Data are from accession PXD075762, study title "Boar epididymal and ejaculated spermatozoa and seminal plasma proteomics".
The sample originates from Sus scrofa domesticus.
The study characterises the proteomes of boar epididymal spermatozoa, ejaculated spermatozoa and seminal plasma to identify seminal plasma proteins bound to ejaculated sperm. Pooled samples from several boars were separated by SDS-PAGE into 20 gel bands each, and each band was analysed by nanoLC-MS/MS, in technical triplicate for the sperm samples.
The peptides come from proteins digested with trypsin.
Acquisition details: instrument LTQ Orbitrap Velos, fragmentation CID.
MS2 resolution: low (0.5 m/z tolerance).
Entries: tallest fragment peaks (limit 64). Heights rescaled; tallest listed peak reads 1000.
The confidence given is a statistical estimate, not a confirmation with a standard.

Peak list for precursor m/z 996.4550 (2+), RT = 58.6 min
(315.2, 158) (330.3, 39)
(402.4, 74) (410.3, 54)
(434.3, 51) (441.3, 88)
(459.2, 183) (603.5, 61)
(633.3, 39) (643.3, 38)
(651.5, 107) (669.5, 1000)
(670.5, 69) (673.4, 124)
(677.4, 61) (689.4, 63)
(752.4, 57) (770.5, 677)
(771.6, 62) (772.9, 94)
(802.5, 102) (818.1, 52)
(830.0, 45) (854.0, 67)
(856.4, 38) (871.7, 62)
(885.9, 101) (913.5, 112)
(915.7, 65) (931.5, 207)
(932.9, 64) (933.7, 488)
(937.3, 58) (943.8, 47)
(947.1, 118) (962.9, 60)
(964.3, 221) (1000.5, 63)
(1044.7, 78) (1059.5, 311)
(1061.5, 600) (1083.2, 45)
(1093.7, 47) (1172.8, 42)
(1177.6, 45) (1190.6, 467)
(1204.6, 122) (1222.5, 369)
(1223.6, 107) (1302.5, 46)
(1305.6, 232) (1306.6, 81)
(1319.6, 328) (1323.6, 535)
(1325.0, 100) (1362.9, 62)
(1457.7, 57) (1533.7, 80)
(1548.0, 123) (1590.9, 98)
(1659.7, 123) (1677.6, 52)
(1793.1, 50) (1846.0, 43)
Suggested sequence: DAEEDIEEQYTPIGSPAK, almost certain
Mods: none
Formula: C85H130N20O35
Theoretical neutral mass: 1990.9007 Da
Mass error: -2.7 ppm
Matched intensity: 79%
Backbone bonds with an ion: 11 of 17
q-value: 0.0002
Fragment matches: 669.5 y7 | 770.5 y8 | 1061.5 y10 | 1323.6 b11 | 933.7 y9 | 1190.6 y11 | 1222.5 b10 | 1319.6 y12 | 1059.5 b9 | 1305.6 b11-H2O | 931.5 b8 | 459.2 y5 | 315.2 y3 | 673.4 b6 | 1548.0 y14 | 1659.7 b15-H2O | 1204.6 b10-H2O | 913.5 b8-H2O | 651.5 y7-H2O or y12-H2O++ | 1223.6 b10 13C | 802.5 b7 | 1590.9 b14 | 441.3 y5-H2O | 1533.7 b13 | 1044.7 y10-NH3 | 402.4 y4 | 670.5 y7 13C | 915.7 y9-H2O | 771.6 y8 13C | 752.4 y8-H2O | 1677.6 b15 | 830.0 y15-H2O++ | 1846.0 b17 | 1172.8 y11-H2O